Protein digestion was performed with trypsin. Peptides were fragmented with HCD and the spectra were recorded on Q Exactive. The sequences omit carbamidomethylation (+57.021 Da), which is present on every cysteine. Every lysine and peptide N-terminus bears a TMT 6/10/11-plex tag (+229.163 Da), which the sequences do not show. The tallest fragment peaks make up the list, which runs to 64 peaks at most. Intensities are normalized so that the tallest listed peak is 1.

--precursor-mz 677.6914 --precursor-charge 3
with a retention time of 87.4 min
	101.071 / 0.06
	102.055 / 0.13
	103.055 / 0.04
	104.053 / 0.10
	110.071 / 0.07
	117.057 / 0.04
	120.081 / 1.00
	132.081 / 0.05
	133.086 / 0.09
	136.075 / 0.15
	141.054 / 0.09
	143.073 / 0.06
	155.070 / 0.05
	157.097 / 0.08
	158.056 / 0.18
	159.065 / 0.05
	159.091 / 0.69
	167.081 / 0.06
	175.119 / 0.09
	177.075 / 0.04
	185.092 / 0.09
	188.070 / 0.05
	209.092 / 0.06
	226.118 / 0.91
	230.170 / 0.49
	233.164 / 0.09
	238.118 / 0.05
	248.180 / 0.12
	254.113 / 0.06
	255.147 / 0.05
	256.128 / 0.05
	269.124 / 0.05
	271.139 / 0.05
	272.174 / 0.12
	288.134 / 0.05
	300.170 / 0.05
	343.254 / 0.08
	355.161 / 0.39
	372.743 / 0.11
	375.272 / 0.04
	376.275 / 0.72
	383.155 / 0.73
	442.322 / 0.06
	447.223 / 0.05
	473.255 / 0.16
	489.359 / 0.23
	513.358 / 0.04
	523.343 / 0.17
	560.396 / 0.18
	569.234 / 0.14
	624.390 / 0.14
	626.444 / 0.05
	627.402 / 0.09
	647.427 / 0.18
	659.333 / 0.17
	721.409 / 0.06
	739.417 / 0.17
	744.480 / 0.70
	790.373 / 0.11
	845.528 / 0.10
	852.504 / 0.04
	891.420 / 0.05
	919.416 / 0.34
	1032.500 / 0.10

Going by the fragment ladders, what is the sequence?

The precursor's neutral mass is 2030.052 Da, given m/z 677.6914 and charge 3+.

y series (read from the C-terminus; start 19.018, water plus a proton):
y1 376.275: +357.257 = K(+229.16)
y2 523.343: +147.068 = F
y3 624.390: +101.047 = T
y4 739.417: +115.027 = D
y5 852.504: +113.087 = L/I
Step from the last y ion to MH+: 1178.56 = unidentified residues

b series | from N-terminus | start H+ (1.007):
b2 473.255: +472.248 = a gap, perhaps D + Q, or E + N, or G + W, after taking off the terminal +229.16
b3 659.333: +186.078 = W
b4 790.373: +131.040 = M
b5 919.416: +129.043 = E
b6 1032.500: +113.084 = L/I

The complement of y 852.504 lies 147.06 from b 1032.500: F

Putting the steps together: [gap 472.248]WMELFLDTFK. This is not a full sequence. Leu and Ile weigh the same, so both are written L.

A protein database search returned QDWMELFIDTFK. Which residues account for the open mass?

Gap 472.248 -> [+229.1629]-QD (472.248)
Calculated mass 2030.059 Da; observed 2030.052 Da.

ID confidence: 99%
Interpreted peaks: 376.28: y1 +K, 523.34: y2 +F, 624.39: y3 +T, 739.42: y4 +D, 852.50: y5 +I, 473.26: b2 +QD, 659.33: b3 +W, 790.37: b4 +M, 919.42: b5 +E, 1032.50: b6 +L, 721.41: y4-H2O, 891.42: a5, 101.07: imm. Q, 102.06: imm. E, 104.05: imm. M, 120.08: imm. F, 159.09: imm. W, 230.17: whole tag